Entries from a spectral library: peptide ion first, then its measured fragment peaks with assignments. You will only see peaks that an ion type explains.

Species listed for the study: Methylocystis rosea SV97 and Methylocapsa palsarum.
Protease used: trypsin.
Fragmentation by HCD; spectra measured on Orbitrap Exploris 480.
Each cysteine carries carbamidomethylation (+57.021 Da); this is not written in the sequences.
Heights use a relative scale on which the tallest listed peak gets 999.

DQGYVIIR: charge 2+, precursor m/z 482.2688
BEGIN PEAKS
136.076: 54 <immonium Y>
158.093: 13 <y1-NH3>
175.120: 143 <y1>
193.099: 14 <internal-GY-CO>
216.098: 34 <a2>
221.095: 16 <internal-GY>
226.083: 77 <b2-H2O>
227.067: 158 <b2-NH3>
244.094: 285 <b2>
271.177: 34 <y2-NH3>
283.105: 19 <b3-H2O>
284.089: 72 <b3-NH3>
288.204: 96 <y2>
301.116: 133 <b3>
320.161: 38 <internal-GYV>
384.263: 15 <y3-NH3>
401.289: 272 <y3>
433.247: 24 <internal-GYVI>
436.185: 16 <a4>
447.152: 21 <b4-NH3>
464.180: 14 <b4>
500.358: 382 <y4>
663.423: 171 <y5>
720.444: 999 <y6>
831.470: 76 <y7-NH3>
END PEAKS
Estimated confidence: firm

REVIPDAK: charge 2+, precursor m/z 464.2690
BEGIN PEAKS
129.103: 298 <y1-H2O>
130.087: 141 <y1-NH3>
147.114: 251 <y1>
200.140: 80 <y2-H2O>
201.124: 29 <y2-NH3>
218.151: 739 <y2>
284.126: 38 <internal-PDA>
385.223: 38 <b3>
412.223: 37 <y4-H2O>
430.232: 104 <y4>
455.264: 38 <precursor-H2O++>
455.759: 56 <precursor-NH3++>
470.311: 87 <a4>
498.306: 220 <b4>
693.358: 52 <b6-NH3>
710.387: 999 <b6>
753.430: 28 <a7>
781.427: 139 <b7>
END PEAKS
Estimated confidence: good

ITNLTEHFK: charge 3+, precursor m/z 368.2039
BEGIN PEAKS
120.081: 85 <immonium F>
129.103: 102 <y1-H2O>
130.087: 51 <y1-NH3>
147.114: 164 <y1>
187.145: 300 <a2>
188.105: 78 <internal-TN-CO>
198.089: 95 <internal-TN-H2O>
200.140: 415 <internal-NL-CO>
215.139: 161 <b2>
216.099: 859 <internal-TN>
228.136: 81 <internal-NL>
249.100: 67 <internal-EH-H2O>
267.111: 95 <internal-EH>
285.136: 79 <internal-HF>
294.182: 298 <y2>
311.173: 56 <b3-H2O>
329.185: 110 <b3>
331.171: 59 <y5++>
387.713: 137 <y6++>
414.183: 52 <internal-EHF>
431.241: 229 <y3>
436.223: 90 <y7-NH3++>
444.736: 148 <y7++>
481.245: 115 <internal-LTEH>
486.252: 66 <y8-H2O++>
486.747: 227 <y8-NH3++>
495.261: 211 <y8++>
515.230: 103 <internal-TEHF>
542.277: 109 <y4-H2O>
560.287: 267 <y4>
643.321: 55 <y5-H2O>
661.334: 999 <y5>
756.409: 70 <y6-H2O>
774.417: 597 <y6>
871.437: 59 <y7-NH3>
888.467: 148 <y7>
END PEAKS
Estimated confidence: firm